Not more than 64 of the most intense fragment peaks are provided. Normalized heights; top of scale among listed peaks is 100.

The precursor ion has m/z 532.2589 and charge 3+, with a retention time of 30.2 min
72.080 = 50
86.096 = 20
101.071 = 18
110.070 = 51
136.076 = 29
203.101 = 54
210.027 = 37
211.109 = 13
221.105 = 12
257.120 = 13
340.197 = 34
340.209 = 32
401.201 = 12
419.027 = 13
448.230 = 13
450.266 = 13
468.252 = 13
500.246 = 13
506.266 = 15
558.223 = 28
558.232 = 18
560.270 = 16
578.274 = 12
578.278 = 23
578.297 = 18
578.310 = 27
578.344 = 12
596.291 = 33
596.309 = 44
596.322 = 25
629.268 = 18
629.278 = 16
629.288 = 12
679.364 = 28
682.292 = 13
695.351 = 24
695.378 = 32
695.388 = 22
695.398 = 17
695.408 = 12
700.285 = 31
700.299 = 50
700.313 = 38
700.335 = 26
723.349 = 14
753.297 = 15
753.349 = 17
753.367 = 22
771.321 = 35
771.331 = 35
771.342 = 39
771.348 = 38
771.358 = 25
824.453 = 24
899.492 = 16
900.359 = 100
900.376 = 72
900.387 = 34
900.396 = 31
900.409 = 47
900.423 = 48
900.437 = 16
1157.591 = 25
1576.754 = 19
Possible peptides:
* AYGHEAAAEVQQHLA: 0.99
PTMs: none
Chemical formula: C69H103N21O23
Calculated monoisotopic mass: 1593.7536 Da
Mass error: +0.8 ppm
Share of listed intensity explained: 28%
Cleavages seen: 9 of 14
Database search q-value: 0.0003
Neutral mass: 1593.755 Da
Explained peaks:
immonium H: 110.07
b7: 700.30
immonium V: 72.08
y5: 596.31
b8: 771.34
b9: 900.39
y3: 340.20
immonium Y: 136.08
y6: 695.39
b14 2+: 753.37
immonium L/I: 86.10
immonium Q: 101.07
b5: 558.23
b6: 629.27
y4: 468.25
y8 2+: 448.23
b7-H2O: 682.29

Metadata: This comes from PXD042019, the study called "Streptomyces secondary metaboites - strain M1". The biological source of the sample is Streptomyces globisporus. Recorded for this sample: strain: M1 (rhizosphere isolate); material: mycelium (intracellular proteins); time: 3 days; extract: tryptic/Lys-C peptides of TCA-precipitated protein. Protease used: trypsin. Mass spectrometer: TripleTOF 5600.